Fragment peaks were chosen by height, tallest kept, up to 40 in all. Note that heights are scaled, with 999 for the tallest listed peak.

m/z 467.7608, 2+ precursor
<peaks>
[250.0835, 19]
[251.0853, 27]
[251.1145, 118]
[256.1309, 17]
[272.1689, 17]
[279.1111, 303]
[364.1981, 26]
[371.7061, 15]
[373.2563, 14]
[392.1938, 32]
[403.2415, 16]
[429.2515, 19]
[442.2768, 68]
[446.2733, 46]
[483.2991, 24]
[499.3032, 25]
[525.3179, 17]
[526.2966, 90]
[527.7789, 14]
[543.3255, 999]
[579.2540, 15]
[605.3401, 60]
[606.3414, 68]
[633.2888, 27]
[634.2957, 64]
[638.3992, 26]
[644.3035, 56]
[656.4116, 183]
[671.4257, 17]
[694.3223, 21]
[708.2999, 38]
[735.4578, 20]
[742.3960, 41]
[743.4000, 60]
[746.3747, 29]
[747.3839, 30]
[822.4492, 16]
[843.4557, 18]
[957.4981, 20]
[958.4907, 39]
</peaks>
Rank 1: unidentified
Neutral mass: 933.507 Da

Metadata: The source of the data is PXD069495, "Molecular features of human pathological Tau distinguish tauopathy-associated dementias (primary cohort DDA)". Sample species: Homo sapiens. Experimental condition: material: cerebral cortex; clinical group: chronic traumatic encephalopathy; extract: sarkosyl-insoluble fraction. Proteins were proteolysed with trypsin. Analysis was carried out on timsTOF Pro.